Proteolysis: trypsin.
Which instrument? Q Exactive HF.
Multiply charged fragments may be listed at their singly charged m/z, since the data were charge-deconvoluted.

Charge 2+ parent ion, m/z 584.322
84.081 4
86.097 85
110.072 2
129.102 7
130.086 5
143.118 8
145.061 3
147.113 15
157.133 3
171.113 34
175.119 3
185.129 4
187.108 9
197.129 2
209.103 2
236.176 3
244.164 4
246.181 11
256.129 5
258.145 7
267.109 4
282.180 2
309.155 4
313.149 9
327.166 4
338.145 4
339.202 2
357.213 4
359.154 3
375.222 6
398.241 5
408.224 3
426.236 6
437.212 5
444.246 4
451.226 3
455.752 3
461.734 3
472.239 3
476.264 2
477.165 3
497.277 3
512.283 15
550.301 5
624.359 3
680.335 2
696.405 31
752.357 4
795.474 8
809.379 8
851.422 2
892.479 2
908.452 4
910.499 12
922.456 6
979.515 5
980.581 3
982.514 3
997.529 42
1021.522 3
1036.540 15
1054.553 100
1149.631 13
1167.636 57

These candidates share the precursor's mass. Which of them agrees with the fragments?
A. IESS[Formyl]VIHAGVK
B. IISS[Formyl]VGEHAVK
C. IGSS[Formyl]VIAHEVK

Choose C, IGSS[Formyl]VIAHEVK. b and y ions matched in the spectrum: 6 for A, 7 for B and 17 for C.

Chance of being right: 90%
Peak identities: 84.081 = Imm-K-NH3; 86.097 = Imm-L/I; 110.072 = Imm-H; 129.102 = y1-H2O; 130.086 = y1-NH3; 143.118 = a2; 145.061 = internal GS; 147.113 = y1; 157.133 = internal IA-CO; 171.113 = b2; 185.129 = internal IA; 209.103 = internal AH; 246.181 = y2; 258.145 = b3; 267.109 = internal HE; 338.145 = internal AHE; 357.213 = y3-H2O; 359.154 = internal GSS[Formyl]V; 375.222 = y3; 398.241 = y7^2+; 437.212 = internal AHEV; 444.246 = a5; 451.226 = internal IAHE; 455.752 = y8^2+; 461.734 = b9^2+; 472.239 = b5; 512.283 = y4; 696.405 = y6; 795.474 = y7; 910.499 = y8; 922.456 = b9; 979.515 = y9-H2O; 997.529 = y9; 1021.522 = b10; 1036.540 = y10-H2O; 1054.553 = y10; 1167.636 = precursor